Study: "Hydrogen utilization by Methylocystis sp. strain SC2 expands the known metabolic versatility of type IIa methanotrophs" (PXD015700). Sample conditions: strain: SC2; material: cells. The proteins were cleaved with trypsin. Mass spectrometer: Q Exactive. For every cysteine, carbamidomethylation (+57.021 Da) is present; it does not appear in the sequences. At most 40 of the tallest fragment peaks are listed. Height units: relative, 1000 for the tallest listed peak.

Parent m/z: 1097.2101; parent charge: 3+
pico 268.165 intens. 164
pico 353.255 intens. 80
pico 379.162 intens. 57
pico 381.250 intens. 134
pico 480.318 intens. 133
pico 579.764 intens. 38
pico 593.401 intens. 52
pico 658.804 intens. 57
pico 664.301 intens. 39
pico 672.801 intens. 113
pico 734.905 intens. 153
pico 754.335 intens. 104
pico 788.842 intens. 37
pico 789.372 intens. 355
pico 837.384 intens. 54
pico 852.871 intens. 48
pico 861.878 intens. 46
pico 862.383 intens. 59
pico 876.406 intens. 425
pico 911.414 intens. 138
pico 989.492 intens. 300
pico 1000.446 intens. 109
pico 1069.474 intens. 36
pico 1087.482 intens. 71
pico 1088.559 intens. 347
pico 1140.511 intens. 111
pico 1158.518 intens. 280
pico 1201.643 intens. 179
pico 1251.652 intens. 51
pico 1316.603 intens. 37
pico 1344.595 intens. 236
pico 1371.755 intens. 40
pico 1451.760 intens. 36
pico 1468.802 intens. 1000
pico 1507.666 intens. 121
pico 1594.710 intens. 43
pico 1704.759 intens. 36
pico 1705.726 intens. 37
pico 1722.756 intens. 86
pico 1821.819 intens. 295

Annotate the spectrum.
789.372: y8 | 876.406: y9 | 989.492: y10 | 1088.559: y11 | 1201.643: y12 | 1371.755: y14 | 1468.802: y15 | 734.905: y15^2+ | 837.384: b8 | 1000.446: b9 | 1087.482: b10 | 1158.518: b11 | 579.764: b11^2+ | 1344.595: b12 | 672.801: b12^2+ | 1507.666: b13 | 754.335: b13^2+ | 1594.710: b14 | 1722.756: b15 | 861.878: b15^2+ | 1821.819: b16 | 911.414: b16^2+ | 1451.760: y15-NH3 | 1069.474: b10-H2O | 1140.511: b11-H2O | 788.842: b14-H2O^2+ | 1704.759: b15-H2O | 1705.726: b15-NH3 | 852.871: b15-H2O^2+ | 1316.603: a12 | 268.165: internal-PGL | 379.162: internal-YSQ | 381.250: internal-PGLI | 480.318: internal-PGLIV | 593.401: internal-PGLIVI | 862.383: b15^2+ isotope

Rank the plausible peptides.
VAAQHSQDYSAWYSQVPGLIVISPSNASDAK 0.99

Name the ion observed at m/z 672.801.
At m/z 672.801 the ion is b12^2+, which denotes the first 12 residues (VAAQHSQDYSAW), charge 2+.

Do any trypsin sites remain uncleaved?
Missed sites: 0.

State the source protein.
Pyruvate dehydrogenase E1 component subunit beta (F7D13_00235, A0ABX6ECK6, Methylocystis rosea), residues 288 to 318 (shared; other genes: 1).

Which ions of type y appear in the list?
y8, y9, y10, y11, y12, y14 and y15.